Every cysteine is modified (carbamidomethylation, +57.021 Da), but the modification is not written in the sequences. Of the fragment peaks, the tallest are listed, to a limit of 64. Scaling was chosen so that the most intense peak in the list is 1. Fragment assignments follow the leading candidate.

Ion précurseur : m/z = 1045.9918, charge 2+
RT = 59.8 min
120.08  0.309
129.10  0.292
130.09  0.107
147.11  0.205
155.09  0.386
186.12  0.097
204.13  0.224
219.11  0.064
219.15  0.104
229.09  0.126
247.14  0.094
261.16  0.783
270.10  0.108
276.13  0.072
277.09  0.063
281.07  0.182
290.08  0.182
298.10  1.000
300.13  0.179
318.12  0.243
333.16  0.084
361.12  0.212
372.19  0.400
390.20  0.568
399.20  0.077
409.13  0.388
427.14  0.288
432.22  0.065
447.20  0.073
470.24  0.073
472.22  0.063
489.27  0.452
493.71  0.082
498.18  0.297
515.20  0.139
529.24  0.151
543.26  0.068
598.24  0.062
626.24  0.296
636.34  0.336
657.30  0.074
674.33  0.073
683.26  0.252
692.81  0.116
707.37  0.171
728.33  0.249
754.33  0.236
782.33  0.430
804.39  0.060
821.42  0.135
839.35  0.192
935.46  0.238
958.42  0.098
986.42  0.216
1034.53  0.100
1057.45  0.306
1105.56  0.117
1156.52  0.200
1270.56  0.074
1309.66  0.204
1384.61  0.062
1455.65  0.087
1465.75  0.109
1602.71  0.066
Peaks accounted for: 147.11 y1 +K | 204.13 y2 +G | 261.16 y3 +G | 390.20 y4 +E | 489.27 y5 +V | 636.34 y6 +F | 707.37 y7 +A | 821.42 y8 +N | 935.46 y9 +N | 1034.53 y10 +V | 1105.56 y11 +A | 1309.66 y13 +GF | 1465.75 y15 +GV | 298.10 b2 +HC | 427.14 b3 +E | 498.18 b4 +A | 626.24 b5 +Q | 683.26 b6 +G | 782.33 b7 +V | 839.35 b8 +G | 986.42 b9 +F | 1057.45 b10 +A | 1156.52 b11 +V | 1270.56 b12 +N | 1384.61 b13 +N | 692.81 b13²⁺ | 1455.65 b14 +A | 728.33 b14²⁺ | 1602.71 b15 +F | 129.10 y1-H2O | 130.09 y1-NH3 | 186.12 y2-H2O | 372.19 y4-H2O | 804.39 y8-NH3 | 409.13 b3-H2O | 270.10 a2 | 598.24 a5 | 754.33 a7 | 958.42 a9 | 219.11 internal FA | 219.15 internal FV-CO | 229.09 internal NN | 247.14 internal FV | 276.13 internal GFA | 290.08 internal CE | 300.13 internal NNA | 333.16 internal NAF | 361.12 internal CEA | 399.20 internal AVNN | 432.22 internal FAVN | 447.20 internal NNAF | 120.08 imm(F)
Best match: HCEAQGVGFAVNNAFVEGGK - 99%
PTMs: only the fixed ones
Calculated monoisotopic mass: 2089.9640 Da
Precursor mass error: +2.4 ppm
Cleavages seen: 18 of 19
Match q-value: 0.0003
Protein match: Formate--tetrahydrofolate ligase (fhs, Q73RR6)
Organism: Treponema denticola
Residues the ladder does not order: H1-C2

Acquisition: The specimen is from Treponema denticola ATCC 35405. Sample details: strain: ATCC 35405. Protease used: trypsin. Acquisition: HCD on Q Exactive.